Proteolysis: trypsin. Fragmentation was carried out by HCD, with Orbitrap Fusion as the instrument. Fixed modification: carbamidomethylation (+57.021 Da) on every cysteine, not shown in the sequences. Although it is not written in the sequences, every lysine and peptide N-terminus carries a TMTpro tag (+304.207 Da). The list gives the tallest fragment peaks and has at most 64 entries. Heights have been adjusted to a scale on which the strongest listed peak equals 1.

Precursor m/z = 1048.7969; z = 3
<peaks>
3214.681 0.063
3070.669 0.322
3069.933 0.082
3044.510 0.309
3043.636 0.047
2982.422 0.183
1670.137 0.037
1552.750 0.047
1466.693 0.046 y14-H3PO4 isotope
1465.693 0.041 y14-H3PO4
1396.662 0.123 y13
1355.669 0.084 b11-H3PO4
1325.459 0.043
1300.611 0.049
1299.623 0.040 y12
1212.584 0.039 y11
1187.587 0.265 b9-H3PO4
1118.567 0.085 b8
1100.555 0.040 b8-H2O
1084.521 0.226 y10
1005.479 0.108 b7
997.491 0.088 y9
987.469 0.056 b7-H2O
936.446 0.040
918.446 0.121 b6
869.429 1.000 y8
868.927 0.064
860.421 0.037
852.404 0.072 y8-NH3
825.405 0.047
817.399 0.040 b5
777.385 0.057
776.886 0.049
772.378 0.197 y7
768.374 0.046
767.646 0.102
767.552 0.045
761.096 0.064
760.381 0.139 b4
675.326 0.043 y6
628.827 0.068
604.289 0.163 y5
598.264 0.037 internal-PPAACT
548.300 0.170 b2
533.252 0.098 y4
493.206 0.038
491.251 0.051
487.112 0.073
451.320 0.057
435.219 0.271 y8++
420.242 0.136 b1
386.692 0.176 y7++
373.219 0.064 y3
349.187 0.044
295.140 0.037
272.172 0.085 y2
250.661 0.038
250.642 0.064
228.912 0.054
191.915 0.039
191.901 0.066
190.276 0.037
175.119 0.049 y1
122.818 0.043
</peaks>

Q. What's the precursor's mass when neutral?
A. By the relation M = (m/z − 1.00728) × 3, M is 3143.369 Da.

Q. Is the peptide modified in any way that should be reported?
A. Yes, as follows: phosphorylation on S9 and phosphorylation on S13.

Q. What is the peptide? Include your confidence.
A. {"DQPDGTSLS[+79.9663]PAQS[+79.9663]PSQSQPPAACTPR": 0.99}

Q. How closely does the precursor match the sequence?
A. Error in ppm: +3.0 (calculated m/z 1048.7937).